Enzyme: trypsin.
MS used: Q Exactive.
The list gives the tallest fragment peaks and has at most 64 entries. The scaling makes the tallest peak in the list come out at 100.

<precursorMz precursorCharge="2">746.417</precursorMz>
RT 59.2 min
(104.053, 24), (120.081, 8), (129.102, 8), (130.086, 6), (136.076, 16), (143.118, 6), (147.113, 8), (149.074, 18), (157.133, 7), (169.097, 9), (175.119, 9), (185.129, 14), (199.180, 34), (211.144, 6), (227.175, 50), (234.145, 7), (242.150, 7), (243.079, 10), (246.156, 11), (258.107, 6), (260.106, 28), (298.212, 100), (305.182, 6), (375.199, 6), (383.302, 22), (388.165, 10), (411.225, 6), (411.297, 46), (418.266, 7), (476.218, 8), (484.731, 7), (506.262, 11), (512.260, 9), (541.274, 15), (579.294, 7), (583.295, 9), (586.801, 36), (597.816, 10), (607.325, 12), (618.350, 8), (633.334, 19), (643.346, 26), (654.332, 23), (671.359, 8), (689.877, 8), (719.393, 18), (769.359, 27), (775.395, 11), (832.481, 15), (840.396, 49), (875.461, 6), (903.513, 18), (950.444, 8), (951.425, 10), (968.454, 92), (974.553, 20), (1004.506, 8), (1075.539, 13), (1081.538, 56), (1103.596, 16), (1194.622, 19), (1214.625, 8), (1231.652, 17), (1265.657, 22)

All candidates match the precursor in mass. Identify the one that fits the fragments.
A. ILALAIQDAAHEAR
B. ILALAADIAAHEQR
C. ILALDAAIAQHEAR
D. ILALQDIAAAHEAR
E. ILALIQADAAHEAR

Selected: E, ILALIQADAAHEAR.

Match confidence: confident
Ion assignments: int LA-CO (157.133) | y1 (175.119) | int LA (185.129) | a2 (199.180) | b2 (227.175) | int IQ (242.150) | y2 (246.156) | int ADA (258.107) | b3 (298.212) | y3 (375.199) | a4 (383.302) | b4 (411.297) | y9-NH3^2 (476.218) | y9^2 (484.731) | y4 (512.260) | y10^2 (541.274) | y5 (583.295) | y11^2 (597.816) | y12^2 (633.334) | y6 (654.332) | y13^2 (689.877) | y7 (769.359) | y8 (840.396) | y9-H2O (950.444) | y9-NH3 (951.425) | y9 (968.454) | y10 (1081.538) | y11 (1194.622) | y12 (1265.657)
Probable co-eluting peptide: MQQEAALTAELASK (2+, m/z 745.88): y1 (147.113) | y2 (234.145) | b2 (260.106) | y3 (305.182) | b3 (388.165) | y4 (418.266) | y6 (618.350) | y7 (719.393) | y8 (832.481) | y9 (903.513) | y10 (974.553) | y11 (1103.596) | y12 (1231.652)